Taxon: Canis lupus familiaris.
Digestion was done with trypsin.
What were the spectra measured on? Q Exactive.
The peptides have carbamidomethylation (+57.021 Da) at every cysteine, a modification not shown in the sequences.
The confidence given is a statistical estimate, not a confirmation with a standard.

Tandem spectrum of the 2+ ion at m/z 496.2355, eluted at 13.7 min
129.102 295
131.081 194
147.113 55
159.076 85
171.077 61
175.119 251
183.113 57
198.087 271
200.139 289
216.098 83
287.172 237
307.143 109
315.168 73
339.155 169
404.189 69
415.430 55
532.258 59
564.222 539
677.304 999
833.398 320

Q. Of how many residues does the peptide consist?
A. Peptide length = 9 residues.

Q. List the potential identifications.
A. ASGVLCNDR (prob. 0.99)

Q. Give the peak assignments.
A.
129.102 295 unknown
131.081 194 a2
147.113 55 unknown
159.076 85 b2
171.077 61 unknown
175.119 251 y1
183.113 57 unknown
198.087 271 b3-H2O
200.139 289 unknown
216.098 83 b3
287.172 237 a4
307.143 109 unknown
315.168 73 b4
339.155 169 y5(2+)
404.189 69 y3
415.430 55 unknown
532.258 59 unknown
564.222 539 y4
677.304 999 y5
833.398 320 y7

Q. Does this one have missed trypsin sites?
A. No missed sites.

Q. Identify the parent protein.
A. Integrin beta (ITGB4, A0A8C0M6I2), residues 547 to 555.

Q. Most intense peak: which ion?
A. It is y5 at m/z 677.304: the last 5 residues (LCNDR), charge 1+.